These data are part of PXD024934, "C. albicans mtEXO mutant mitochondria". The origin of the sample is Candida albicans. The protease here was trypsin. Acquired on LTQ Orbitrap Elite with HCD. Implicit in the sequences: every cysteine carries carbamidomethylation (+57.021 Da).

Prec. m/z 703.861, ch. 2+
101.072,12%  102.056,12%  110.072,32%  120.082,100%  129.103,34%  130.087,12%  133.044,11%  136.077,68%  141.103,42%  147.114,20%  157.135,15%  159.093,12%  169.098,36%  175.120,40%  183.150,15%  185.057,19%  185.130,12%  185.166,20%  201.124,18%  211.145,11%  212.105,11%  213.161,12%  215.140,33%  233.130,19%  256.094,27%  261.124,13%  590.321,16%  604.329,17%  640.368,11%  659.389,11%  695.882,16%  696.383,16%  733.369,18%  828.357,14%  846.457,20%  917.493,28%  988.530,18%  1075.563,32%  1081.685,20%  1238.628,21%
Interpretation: APYSAALEAMLNR
Posterior probability: 99%
Modified residues: none | Matched intensity: 38% | Bond coverage: 8 of 12 | Protein match: Acyl-coenzyme A oxidase (POX1-3, Q5AJD9) | Protein's organism: Candida albicans | Order not shown by the fragments: A1-P2, A9-N12
Ion assignments: 136.077 -> immonium Y; 141.103 -> a2; 175.120 -> y1; 169.098 -> b2; 1075.563 -> y10; 917.493 -> y8; 1238.628 -> y11; 846.457 -> y7; 733.369 -> y6; 988.530 -> y9; 604.329 -> y5; 102.056 -> immonium E